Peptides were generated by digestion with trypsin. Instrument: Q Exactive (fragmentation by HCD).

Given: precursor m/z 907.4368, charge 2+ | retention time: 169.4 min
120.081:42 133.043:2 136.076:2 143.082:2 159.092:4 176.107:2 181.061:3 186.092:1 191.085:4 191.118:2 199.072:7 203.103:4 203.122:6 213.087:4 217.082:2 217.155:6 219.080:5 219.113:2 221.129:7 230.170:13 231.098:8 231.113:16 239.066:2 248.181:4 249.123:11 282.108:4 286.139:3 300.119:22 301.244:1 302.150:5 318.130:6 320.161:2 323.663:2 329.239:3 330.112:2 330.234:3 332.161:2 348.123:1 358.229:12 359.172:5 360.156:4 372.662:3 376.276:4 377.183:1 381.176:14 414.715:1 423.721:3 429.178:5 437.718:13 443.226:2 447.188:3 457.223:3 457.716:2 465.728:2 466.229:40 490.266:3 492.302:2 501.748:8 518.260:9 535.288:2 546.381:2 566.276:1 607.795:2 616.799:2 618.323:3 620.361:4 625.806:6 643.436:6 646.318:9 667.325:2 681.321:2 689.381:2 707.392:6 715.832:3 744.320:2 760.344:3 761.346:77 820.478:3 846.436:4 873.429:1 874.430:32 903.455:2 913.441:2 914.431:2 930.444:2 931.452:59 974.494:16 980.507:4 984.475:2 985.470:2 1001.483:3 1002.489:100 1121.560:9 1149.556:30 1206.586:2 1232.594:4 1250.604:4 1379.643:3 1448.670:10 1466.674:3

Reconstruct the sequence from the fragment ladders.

For precursor m/z 907.4368 and charge 2+: neutral mass 1812.859 Da.

b series from the N-terminal end, starting value H+ (1.007):
b1 358.229: +357.222 = Q with the terminal +229.16
b2 518.260: +160.031 = C(+57.02)
b3 646.318: +128.058 = Q
b4 761.346: +115.028 = D
b5 874.430: +113.084 = L/I
b6 931.452: +57.022 = G
b7 1002.489: +71.037 = A
b8 1149.556: +147.067 = F
b9 1250.604: +101.048 = T
b10 1379.643: +129.039 = E
b11 1466.674: +87.031 = S
Difference between MH+ less water and the last b ion: 329.18 = an unresolved gap

Together the steps give [TMT6plex]-QC[Carbamidomethyl]QDLGAFTES(329.18 Da), with each open stretch written as its mass. Leu and Ile weigh the same, so both are written L.

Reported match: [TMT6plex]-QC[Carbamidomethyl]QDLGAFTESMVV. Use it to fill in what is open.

MVV accounts for the 329.18 gap (calc. 329.177).
The whole peptide comes to 1812.859 Da, against 1812.859 measured.

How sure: 0.99
Labelled peaks:
* 120.08 = F immonium
* 133.04 = C(cam) immonium
* 191.09 = internal SM-28
* 191.12 = internal AF-28
* 199.07 = internal ES-18
* 203.10 = internal TE-28
* 213.09 = internal TE-18
* 217.08 = internal ES
* 217.16 = y2
* 219.08 = internal SM
* 219.11 = internal AF
* 221.13 = internal FT-28
* 230.17 = whole tag
* 231.10 = internal TE
* 231.11 = internal FT-18
* 249.12 = internal FT
* 286.14 = internal DLG
* 300.12 = internal TES-18
* 302.15 = internal AFT-18
* 318.13 = internal TES
* 320.16 = internal AFT
* 330.11 = internal ESM-18
* 330.23 = a1
* 348.12 = internal ESM
* 358.23 = b1
* 377.18 = internal GAFT
* 447.19 = internal ESMV
* 490.27 = a2
* 518.26 = b2
* 618.32 = a3
* 646.32 = b3
* 744.32 = b4-17
* 761.35 = b4
* 846.44 = a5
* 874.43 = b5
* 903.46 = a6
* 913.44 = b6-18
* 914.43 = b6-17
* 931.45 = b6
* 974.49 = a7
* 984.48 = b7-18
* 985.47 = b7-17
* 1002.49 = b7
* 1121.56 = a8
* 1149.56 = b8
* 1232.59 = b9-18
* 1250.60 = b9
* 1379.64 = b10
* 1448.67 = b11-18
* 1466.67 = b11